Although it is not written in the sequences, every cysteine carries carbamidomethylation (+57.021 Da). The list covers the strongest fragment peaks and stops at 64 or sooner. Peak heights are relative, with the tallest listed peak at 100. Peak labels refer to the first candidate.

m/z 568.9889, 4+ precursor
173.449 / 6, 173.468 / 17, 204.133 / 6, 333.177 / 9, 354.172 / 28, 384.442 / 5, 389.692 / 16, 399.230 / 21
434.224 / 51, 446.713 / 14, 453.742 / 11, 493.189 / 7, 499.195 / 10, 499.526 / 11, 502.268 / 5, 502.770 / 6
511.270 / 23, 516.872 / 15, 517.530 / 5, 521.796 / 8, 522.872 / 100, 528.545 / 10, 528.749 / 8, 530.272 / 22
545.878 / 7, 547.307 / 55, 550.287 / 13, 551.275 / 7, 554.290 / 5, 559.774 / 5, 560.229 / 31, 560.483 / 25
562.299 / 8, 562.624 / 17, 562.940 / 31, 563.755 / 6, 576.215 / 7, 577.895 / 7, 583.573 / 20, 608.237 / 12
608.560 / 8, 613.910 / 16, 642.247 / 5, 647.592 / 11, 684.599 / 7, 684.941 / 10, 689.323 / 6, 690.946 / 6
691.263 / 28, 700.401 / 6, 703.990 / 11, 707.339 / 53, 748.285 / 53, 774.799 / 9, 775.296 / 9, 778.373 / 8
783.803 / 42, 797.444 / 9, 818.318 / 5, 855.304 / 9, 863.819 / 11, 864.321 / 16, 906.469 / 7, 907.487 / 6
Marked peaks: 204.133 -> y2 | 333.177 -> y3 | 354.172 -> y6 2+ | 389.692 -> y7 2+ | 434.224 -> y4 | 446.713 -> y8 2+ | 499.195 -> b14 3+ | 499.526 -> b14 3+ M+1 | 522.872 -> b15 3+ | 547.307 -> y5 | 576.215 -> b11 2+ | 613.910 -> b17 3+ | 647.592 -> b18 3+ | 689.323 -> y6-H2O | 691.263 -> b13 2+ | 707.339 -> y6 | 748.285 -> b14 2+ | 774.799 -> b15-H2O 2+ | 775.296 -> b15-NH3 2+ | 778.373 -> y7 | 783.803 -> b15 2+ | 855.304 -> b16-NH3 2+ | 863.819 -> b16 2+ | 864.321 -> b16 2+ M+1
Candidate sequences:
1) GHETS(+27.99)GNTDHSTENACLTEGK (10%)
2) GHETSGNTDHS(+27.99)TENACLTEGK (10%)
3) GHETSGNT(+27.99)DHSTENACLTEGK (5%)
4) GHET(+27.99)SGNTDHSTENACLTEGK (5%)
These differ only in where the modification sits.
Neutral mass: 2271.926 Da

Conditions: The sample material stems from Mus musculus. Sample details: run type: fraction series; strain: C57BL/6; material: hippocampus; extract: synaptosome fraction; treatment: DSSO cross-linking; fraction: SCX fraction 18. Enzyme used for proteolysis: trypsin. Fragment spectra were generated by CID and measured on LTQ Orbitrap Elite.